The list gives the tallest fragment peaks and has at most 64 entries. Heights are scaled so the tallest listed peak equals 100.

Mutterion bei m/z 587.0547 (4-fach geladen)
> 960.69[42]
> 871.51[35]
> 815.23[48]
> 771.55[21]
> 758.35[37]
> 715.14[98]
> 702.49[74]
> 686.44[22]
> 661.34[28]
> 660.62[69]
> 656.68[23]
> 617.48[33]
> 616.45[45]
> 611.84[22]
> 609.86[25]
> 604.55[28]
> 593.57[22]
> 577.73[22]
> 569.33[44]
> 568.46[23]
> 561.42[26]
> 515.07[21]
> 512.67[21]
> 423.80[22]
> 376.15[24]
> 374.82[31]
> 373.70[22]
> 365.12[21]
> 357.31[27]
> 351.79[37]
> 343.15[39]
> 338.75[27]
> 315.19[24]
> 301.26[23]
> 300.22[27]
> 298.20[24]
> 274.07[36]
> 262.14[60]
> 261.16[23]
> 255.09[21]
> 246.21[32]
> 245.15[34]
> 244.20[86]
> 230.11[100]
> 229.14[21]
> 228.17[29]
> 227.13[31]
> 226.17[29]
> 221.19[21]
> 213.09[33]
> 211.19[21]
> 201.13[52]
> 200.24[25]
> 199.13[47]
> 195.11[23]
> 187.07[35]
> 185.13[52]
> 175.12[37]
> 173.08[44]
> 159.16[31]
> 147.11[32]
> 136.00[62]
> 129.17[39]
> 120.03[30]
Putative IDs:
1) DNIINM[Oxidation]SLGYSHIITYHLPK [0.99]
Modified residues: oxidation on M6
Formula: C106H165N27O31S
Monoisotopic mass: 2344.1886 Da
Error: +0.5 ppm
From protein: Large ribosomal subunit protein uL6 (rplF, P57576)
Stretches of unproven order: D1-N2, I4-M6, H12-I13, T15-H17
Ion assignments: 136.00 Y immonium, 147.11 y1, 213.09 b2-NH3, 226.17 y2-H2O, 230.11 b2, 244.20 y2, 315.19 a3, 343.15 b3, 357.31 y3, 561.42 y9 2+, 569.33 b10 2+, 686.44 y11 2+, 715.14 y12 2+, 758.35 y6, 771.55 y13 2+, 815.23 y14 2+, 871.51 y7

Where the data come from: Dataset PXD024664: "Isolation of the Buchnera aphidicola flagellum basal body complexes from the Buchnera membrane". Source organism: Buchnera aphidicola str. APS (Acyrthosiphon pisum). Tests a procedure to isolate flagellum basal body complexes from the membrane of the aphid endosymbiont Buchnera aphidicola. Samples were taken at five successive purification steps (lysate, pH 10, first spin, third spin, final pellet) and analysed by proteomics to follow the enrichment of flagellum-related proteins. The protease used was trypsin. What were the spectra measured on? Orbitrap Fusion. Fragment masses are of low resolution, good to about 0.5 m/z.